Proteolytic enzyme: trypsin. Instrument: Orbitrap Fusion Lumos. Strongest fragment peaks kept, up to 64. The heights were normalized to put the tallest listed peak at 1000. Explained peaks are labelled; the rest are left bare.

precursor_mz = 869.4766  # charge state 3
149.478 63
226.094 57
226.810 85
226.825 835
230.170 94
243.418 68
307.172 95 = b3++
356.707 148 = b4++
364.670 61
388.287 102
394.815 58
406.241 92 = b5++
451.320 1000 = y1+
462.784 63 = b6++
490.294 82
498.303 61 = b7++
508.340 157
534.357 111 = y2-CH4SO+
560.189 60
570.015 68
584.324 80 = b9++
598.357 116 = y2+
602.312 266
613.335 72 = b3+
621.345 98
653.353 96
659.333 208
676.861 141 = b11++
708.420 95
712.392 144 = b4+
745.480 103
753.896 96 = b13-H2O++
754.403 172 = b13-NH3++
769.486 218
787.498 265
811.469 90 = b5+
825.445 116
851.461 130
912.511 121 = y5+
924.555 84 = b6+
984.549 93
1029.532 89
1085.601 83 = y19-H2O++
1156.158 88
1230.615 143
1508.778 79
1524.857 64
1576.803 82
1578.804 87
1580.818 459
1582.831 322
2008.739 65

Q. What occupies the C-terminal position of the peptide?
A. Lysine, i.e. K.

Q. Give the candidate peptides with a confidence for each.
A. [TMTpro]-NGHVVIAGDGQATLGNTVM[Oxidation]K[TMTpro] (confidence 0.99)

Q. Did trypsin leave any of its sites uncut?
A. Missed cleavages: none.

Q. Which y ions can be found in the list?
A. y1, y2 and y5.

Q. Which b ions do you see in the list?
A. b3, b4, b5, b6, b7, b9 and b11.

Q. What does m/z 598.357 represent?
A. The peak at m/z 598.357 belongs to y2+, i.e. the last 2 residues (MK), charge 1+.